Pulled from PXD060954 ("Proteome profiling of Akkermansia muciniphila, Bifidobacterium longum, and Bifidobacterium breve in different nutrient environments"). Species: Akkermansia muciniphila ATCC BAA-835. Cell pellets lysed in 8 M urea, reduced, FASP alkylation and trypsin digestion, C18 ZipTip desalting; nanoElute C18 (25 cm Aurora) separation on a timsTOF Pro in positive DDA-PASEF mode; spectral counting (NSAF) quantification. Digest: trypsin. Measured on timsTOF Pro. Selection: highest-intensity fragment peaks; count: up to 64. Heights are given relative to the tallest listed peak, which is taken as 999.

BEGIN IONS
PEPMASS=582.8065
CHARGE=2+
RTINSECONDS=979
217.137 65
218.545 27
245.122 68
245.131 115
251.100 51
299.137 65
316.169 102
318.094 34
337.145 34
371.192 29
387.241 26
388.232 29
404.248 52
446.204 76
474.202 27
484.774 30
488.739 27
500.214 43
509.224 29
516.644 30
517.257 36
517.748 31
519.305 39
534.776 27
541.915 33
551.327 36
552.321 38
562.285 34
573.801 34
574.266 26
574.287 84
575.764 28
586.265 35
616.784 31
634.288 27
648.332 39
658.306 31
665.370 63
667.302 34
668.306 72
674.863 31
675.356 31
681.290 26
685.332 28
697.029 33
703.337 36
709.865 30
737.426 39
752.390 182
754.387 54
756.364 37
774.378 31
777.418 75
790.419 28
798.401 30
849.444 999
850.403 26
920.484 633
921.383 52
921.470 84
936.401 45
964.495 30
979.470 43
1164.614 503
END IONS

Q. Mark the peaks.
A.
  849.44 y8
  920.48 y9
  1164.61 precursor
  752.39 y7
  245.13 b2
  316.17 b3
  574.29 precursor-17^2
  446.20 PSNF internal
  217.14 a2
  299.14 PSN internal
  665.37 y6
  404.25 y4
  648.33 y6-17
  551.33 y5
  573.80 precursor-18^2

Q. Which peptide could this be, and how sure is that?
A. MLAPSNFASVK 0.99